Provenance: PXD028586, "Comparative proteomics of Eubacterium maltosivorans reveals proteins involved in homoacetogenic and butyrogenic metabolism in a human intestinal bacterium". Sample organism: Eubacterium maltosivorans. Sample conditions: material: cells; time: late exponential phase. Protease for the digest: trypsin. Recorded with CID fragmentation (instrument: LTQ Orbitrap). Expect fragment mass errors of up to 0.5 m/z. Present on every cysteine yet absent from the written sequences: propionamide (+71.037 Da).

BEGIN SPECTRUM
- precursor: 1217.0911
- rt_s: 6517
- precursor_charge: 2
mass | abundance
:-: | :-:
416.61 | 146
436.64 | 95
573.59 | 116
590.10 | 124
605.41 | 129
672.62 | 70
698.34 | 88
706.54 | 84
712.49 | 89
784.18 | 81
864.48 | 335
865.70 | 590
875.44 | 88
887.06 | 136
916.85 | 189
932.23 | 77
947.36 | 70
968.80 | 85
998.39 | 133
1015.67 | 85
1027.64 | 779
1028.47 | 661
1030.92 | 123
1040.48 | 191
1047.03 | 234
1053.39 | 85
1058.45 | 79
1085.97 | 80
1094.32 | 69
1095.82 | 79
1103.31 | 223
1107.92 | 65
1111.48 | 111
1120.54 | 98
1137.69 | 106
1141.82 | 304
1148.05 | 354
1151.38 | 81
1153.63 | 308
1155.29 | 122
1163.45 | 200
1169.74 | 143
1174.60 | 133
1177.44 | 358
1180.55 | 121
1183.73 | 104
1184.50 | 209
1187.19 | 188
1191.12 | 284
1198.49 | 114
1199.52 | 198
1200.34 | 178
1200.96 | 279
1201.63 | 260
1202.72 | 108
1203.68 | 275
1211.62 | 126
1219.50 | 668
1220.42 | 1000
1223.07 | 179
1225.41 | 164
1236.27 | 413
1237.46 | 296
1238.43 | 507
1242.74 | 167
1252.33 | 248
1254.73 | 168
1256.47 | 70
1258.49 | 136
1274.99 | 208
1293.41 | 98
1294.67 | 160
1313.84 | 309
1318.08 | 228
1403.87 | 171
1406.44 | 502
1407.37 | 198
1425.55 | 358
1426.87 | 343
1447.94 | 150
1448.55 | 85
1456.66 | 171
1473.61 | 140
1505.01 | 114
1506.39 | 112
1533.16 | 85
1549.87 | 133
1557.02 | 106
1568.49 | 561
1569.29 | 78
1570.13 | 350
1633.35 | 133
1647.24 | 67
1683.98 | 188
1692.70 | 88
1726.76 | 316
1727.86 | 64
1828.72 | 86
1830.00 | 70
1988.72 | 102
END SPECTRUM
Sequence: IYDNVTGEDITALYPYDNVTR selected as M+1 (25%); else IYDNVTGEDITALYPYDN(deam)VTR (15%)
A deamidated peptide is hard to tell from a heavier isotope of the unmodified one.
Precursor neutral mass: 2432.168 Da (M+1 peak)
Fragment matches (top candidate): 605.41 b5; 864.48 y7; 875.44 b8-NH3; 1027.64 y8; 1120.54 b10; 1211.62 y10; 1294.67 y11-H2O; 1425.55 y12; 1568.49 b14; 1569.29 b14 M+1; 1726.76 y15; 1727.86 y15 M+1; 1828.72 b16